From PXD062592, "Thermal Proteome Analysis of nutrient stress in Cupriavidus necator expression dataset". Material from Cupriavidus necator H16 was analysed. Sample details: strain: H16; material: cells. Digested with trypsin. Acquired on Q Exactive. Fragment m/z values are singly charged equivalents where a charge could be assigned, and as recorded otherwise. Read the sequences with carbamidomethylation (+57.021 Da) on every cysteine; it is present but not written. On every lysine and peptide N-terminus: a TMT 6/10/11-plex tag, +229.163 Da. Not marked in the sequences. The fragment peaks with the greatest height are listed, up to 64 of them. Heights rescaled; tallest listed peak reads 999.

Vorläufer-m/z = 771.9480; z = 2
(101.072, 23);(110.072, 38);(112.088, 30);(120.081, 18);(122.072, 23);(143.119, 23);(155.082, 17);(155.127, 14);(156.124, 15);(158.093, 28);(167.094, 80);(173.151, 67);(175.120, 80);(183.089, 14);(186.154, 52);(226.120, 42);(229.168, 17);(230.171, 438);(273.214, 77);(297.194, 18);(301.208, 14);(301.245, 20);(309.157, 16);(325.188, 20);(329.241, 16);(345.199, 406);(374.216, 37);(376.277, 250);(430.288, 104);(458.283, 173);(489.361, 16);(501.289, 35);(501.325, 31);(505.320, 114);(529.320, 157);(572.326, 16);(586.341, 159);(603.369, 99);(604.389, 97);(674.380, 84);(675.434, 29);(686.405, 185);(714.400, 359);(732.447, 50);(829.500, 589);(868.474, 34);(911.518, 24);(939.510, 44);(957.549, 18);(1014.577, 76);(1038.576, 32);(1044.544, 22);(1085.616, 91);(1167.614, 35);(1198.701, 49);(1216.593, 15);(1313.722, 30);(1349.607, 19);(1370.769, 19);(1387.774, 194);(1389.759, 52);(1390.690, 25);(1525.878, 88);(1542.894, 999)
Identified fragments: imm Q = 101.072 | int PG = 155.082 | int QP = 226.120 | whole tag = 230.171 | int PGAV = 325.188 | b1 = 345.199 | y1 = 376.277 | a2 = 430.288 | b2 = 458.283 | a3 = 501.325 | y2 = 505.320 | b3 = 529.320 | b4 = 586.341 | y3 = 604.389 | a5 = 686.405 | b5 = 714.400 | y5 = 732.447 | y6 = 829.500 | b7 = 868.474 | a8 = 911.518 | b8 = 939.510 | y8 = 1014.577 | b9 = 1038.576 | y9 = 1085.616 | b10 = 1167.614 | y10 = 1198.701 | parent = 1542.894
ID: DIAGQPGAVEK
Match confidence: almost certain
Modifications: only the fixed ones
Elemental formula: C62[13C]8H117N15[15N]2O21
Monoisotopic mass: 1541.8819 Da
Mass error: -0.3 ppm
Intensity explained: 76%
Bonds covered: 10 of 10
Observed mass: 1541.881 Da